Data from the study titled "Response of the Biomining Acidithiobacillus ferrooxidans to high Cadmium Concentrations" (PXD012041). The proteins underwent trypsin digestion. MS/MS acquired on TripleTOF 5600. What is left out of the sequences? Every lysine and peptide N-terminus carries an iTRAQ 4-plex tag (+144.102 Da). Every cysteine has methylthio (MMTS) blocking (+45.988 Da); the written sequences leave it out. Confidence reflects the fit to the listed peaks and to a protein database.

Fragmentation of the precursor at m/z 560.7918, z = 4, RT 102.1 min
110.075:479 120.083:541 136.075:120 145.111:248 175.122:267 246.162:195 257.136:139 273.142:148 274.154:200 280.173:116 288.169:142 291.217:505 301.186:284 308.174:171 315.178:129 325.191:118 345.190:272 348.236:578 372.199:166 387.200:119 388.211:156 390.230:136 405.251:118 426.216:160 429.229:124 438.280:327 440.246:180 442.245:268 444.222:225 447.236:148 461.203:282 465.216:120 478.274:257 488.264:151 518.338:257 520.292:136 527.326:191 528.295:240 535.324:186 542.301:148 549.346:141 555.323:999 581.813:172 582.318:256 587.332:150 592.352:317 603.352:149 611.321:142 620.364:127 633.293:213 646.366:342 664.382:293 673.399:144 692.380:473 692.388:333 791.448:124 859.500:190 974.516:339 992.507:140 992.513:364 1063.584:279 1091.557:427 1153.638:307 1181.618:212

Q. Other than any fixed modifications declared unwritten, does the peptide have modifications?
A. No reportable modification.

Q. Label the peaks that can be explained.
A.
- y1, 175.122
- y5, 461.203
- y7, 633.293
- b1, 274.154
- b2, 345.190
- b3, 442.245
- b4, 555.323
- b5, 692.388
- b6, 791.448
- b8, 992.513
- b10++, 581.813
- b8-H2O, 974.516
- b8-NH3++, 488.264
- a4, 527.326
- imm. F, 120.083

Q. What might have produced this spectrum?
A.
1. EAPIHVSNVAIFNAATGGGDR, probability 99%

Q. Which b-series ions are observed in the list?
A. b1, b2, b3, b4, b5, b6, b8 and b10.

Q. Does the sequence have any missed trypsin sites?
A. None were missed.

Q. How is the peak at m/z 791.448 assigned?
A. The identity of the m/z 791.448 peak is b6: the first 6 residues (EAPIHV), charge 1+.

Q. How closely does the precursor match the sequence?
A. Compared with the calculated m/z (560.7940), the error amounts to -3.8 ppm.